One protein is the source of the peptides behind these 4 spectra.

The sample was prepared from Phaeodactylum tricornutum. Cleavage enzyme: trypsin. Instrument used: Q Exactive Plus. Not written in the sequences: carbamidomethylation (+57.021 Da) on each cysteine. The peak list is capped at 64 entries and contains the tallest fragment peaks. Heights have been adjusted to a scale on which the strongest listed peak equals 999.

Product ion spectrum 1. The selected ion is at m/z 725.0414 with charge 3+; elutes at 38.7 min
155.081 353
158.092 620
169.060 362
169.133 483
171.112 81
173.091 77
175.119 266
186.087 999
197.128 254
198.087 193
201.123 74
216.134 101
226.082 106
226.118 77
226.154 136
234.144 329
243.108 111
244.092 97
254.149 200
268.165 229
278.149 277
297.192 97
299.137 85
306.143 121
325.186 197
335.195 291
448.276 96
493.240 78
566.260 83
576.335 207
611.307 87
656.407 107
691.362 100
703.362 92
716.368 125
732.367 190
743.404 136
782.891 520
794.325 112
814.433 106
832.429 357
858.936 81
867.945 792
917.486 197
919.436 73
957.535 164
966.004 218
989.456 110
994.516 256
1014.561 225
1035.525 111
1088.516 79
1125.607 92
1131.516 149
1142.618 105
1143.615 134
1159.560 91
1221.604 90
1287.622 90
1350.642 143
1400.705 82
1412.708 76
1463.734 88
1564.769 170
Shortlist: {"NAGPVAVTIETTRGDDGALTSK": "99%"}
Labelled peaks: internal-GP at 155.081, a2 at 158.092, b2-NH3 at 169.060, internal-PV-CO at 169.133, internal-VA at 171.112, b2 at 186.087, internal-PV at 197.128, internal-VT at 201.123, y2-H2O at 216.134, b3-NH3 at 226.082, internal-AGP at 226.118, y2 at 234.144, b3 at 243.108, internal-DGA at 244.092, internal-GPV at 254.149, internal-PVA at 268.165, internal-AGPV at 325.186, y3 at 335.195, y4 at 448.276, b6-NH3 at 493.240, y6 at 576.335, y12^2+ at 611.307, y7 at 691.362, y14^2+ at 732.367, y15^2+ at 782.891, y16^2+ at 832.429, y17-H2O^2+ at 858.936, y17^2+ at 867.945, y18^2+ at 917.486, y19^2+ at 966.004, y20^2+ at 994.516, y12 at 1221.604, y13 at 1350.642, y14 at 1463.734, y15 at 1564.769

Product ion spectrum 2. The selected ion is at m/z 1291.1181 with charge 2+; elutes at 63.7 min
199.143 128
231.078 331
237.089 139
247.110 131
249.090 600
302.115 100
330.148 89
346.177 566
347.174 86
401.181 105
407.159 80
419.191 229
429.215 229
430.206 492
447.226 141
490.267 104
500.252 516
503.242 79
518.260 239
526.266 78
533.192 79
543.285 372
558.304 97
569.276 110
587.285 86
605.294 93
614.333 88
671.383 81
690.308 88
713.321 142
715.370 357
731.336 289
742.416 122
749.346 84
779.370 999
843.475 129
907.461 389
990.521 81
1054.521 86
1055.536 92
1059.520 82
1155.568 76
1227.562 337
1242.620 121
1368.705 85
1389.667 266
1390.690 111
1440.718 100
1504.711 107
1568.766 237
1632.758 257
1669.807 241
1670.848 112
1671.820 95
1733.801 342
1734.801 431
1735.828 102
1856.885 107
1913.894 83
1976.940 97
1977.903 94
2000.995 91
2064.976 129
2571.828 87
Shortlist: {"VVM(+15.99)TASGSVTGADFSTFKPGFQIAM(+15.99)": "99%"}
Labelled peaks: b2 at 199.143, internal-M(+15.99)T-H2O at 231.078, y2 at 237.089, internal-VM(+15.99) at 247.110, internal-M(+15.99)T at 249.090, b3 at 346.177, internal-M(+15.99)TAS at 407.159, internal-VM(+15.99)TA at 419.191, b4-H2O at 429.215, internal-PGFQ at 430.206, b4 at 447.226, a5 at 490.267, b5-H2O at 500.252, b5 at 518.260, internal-PGFQI at 543.285, b6-H2O at 587.285, b6 at 605.294, y7-CH4SO at 715.370, b8-H2O at 731.336, b8 at 749.346, y7 at 779.370, y8 at 907.461, y9 at 1054.521, b12-H2O at 1059.520, y10 at 1155.568, y11 at 1242.620, y12 at 1389.667, y13 at 1504.711, y15-CH4SO at 1568.766, y15 at 1632.758, y16-CH4SO at 1669.807, y16 at 1733.801, y16 M+1 at 1734.801, y19 at 1976.940

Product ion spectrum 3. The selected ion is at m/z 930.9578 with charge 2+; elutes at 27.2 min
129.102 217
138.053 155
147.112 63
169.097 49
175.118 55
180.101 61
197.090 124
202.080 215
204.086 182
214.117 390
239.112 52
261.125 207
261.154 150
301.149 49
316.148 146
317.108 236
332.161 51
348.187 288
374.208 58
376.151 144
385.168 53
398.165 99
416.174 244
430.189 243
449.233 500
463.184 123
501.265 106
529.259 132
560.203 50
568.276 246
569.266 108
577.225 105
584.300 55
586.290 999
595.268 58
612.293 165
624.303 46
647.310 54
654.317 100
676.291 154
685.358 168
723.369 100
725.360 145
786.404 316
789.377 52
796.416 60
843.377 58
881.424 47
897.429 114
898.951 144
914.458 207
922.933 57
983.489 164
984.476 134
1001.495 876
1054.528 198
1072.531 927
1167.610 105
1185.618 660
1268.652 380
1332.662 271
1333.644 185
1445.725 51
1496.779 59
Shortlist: {"VNSDLM(+15.99)LASQTVHTSNK": "99%"}
Labelled peaks: y1-H2O at 129.102, y1 at 147.112, b2-NH3 at 197.090, internal-NS at 202.080, b2 at 214.117, internal-HT at 239.112, internal-LM(+15.99) at 261.125, y2 at 261.154, b3 at 301.149, internal-SDL at 316.148, internal-NSD at 317.108, internal-M(+15.99)LA at 332.161, y3 at 348.187, internal-LM(+15.99)L at 374.208, internal-DLM(+15.99) at 376.151, b4-H2O at 398.165, b4 at 416.174, internal-NSDL at 430.189, y4 at 449.233, internal-SDLM(+15.99) at 463.184, a5 at 501.265, b5 at 529.259, y5-H2O at 568.276, y5-NH3 at 569.266, y11-H2O^2+ at 584.300, y5 at 586.290, b6-CH4SO at 612.293, b6 at 676.291, y6 at 685.358, y13^2+ at 723.369, y7 at 786.404, b7 at 789.377, b8-CH4SO at 796.416, b8-NH3 at 843.377, y16^2+ at 881.424, y8-NH3 at 897.429, parent-CH4SO^2+ at 898.951, y8 at 914.458, y9-H2O at 983.489, y9-NH3 at 984.476, y9 at 1001.495, y10-H2O at 1054.528, y10 at 1072.531, y11-H2O at 1167.610, y11 at 1185.618, y12-CH4SO at 1268.652, y12 at 1332.662, y13 at 1445.725

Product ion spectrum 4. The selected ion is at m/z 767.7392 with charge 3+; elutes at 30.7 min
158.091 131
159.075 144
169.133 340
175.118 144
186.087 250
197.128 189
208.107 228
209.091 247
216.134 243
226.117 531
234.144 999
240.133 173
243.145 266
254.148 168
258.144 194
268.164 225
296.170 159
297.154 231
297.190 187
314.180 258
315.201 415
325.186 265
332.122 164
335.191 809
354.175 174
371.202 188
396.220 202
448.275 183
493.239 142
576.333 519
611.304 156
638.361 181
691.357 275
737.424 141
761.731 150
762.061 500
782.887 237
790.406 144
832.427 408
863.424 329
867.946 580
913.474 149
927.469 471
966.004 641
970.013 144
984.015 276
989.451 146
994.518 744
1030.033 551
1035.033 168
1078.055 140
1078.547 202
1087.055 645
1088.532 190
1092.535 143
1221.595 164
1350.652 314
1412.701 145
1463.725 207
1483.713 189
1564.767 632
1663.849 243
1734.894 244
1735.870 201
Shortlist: {"KNAGPVAVTIETTRGDDGALTSK": "99%"}
Labelled peaks: internal-NA-CO at 158.091, internal-PV-CO at 169.133, internal-NA at 186.087, internal-PV at 197.128, y2-H2O at 216.134, b2-NH3 at 226.117, y2 at 234.144, b2 at 243.145, internal-GPV at 254.148, internal-PVA at 268.164, b3-H2O at 296.170, b3-NH3 at 297.154, b3 at 314.180, internal-AGPV at 325.186, y3 at 335.191, b4-NH3 at 354.175, b4 at 371.202, y4 at 448.275, y6 at 576.333, y12^2+ at 611.304, b7 at 638.361, y7 at 691.357, b8 at 737.424, parent-H2O^3+ at 761.731, parent-NH3^3+ at 762.061, y15^2+ at 782.887, y16^2+ at 832.427, y17^2+ at 867.946, b19^2+ at 927.469, y19^2+ at 966.004, b20^2+ at 984.015, y20^2+ at 994.518, y21^2+ at 1030.033, b22^2+ at 1078.055, y22-NH3^2+ at 1078.547, y22^2+ at 1087.055, y12 at 1221.595, y13 at 1350.652, y14 at 1463.725, y15 at 1564.767, y16 at 1663.849, y17 at 1734.894

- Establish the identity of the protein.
  Uncharacterized protein (PHATRDRAFT_50236, B7GDE6).

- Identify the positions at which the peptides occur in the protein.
  KNAGPVAVTIETTRGDDGALTSK (30-52), NAGPVAVTIETTRGDDGALTSK (31-52), VNSDLMLASQTVHTSNK (184-200), VVMTASGSVTGADFSTFKPGFQIAM (240-264).

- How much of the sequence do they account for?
  The protein has 264 residues and they cover 65 of them (25%).